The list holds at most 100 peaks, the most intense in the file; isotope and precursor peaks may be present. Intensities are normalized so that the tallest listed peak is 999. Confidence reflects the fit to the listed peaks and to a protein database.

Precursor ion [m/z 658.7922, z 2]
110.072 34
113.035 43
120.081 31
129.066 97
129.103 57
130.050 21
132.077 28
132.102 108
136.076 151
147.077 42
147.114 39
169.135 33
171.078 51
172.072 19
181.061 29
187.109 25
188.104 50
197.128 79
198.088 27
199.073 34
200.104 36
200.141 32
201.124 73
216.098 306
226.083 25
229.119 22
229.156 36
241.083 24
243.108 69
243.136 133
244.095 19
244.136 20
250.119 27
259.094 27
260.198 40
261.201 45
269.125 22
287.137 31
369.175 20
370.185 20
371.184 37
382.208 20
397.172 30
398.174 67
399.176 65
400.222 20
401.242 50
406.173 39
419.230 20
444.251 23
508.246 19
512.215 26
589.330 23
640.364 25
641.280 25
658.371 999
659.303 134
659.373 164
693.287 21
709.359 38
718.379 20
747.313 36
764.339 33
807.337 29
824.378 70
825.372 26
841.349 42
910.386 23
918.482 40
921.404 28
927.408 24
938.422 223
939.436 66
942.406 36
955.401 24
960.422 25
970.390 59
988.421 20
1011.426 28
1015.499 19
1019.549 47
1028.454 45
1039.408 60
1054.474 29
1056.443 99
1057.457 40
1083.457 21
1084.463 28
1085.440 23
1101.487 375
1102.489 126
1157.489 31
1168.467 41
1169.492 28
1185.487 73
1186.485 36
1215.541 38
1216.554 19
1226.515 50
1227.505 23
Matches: {"TNYNDRYEEI": 0.99}
PTMs: none | Elemental formula: C56H81N15O22 | Calculated monoisotopic mass: 1315.5681 Da | Intensity explained: 40% | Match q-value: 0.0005 | Taxon: Danio rerio | Termini: one end was not made by the enzyme | Stretches of unproven order: none
Labelled peaks:
132.10 y1
136.08 immonium Y
188.10 a2
198.09 b2-H2O
199.07 b2-NH3
216.10 b2
241.08 int EE-H2O
243.14 y2-H2O
244.14 y2-H2O 13C
259.09 int EE
709.36 y5
747.31 b6-NH3
764.34 b6
807.34 y6-NH3
824.38 y6
910.39 b7-NH3
921.40 y7-NH3
927.41 b7
938.42 y7
1028.45 a8
1039.41 b8-NH3
1056.44 b8
1083.46 y8-H2O
1084.46 y8-NH3
1101.49 y8
1102.49 y8 13C
1157.49 a9
1168.47 b9-NH3
1185.49 b9
1186.49 b9 13C
1215.54 y9
1216.55 y9 13C

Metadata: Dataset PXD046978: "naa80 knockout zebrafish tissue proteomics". Organism of origin: Danio rerio. Experimental condition: material: gut; genotype: wild type. Peptides were produced with trypsin as the protease. Data were collected with HCD fragmentation on Orbitrap Exploris 480.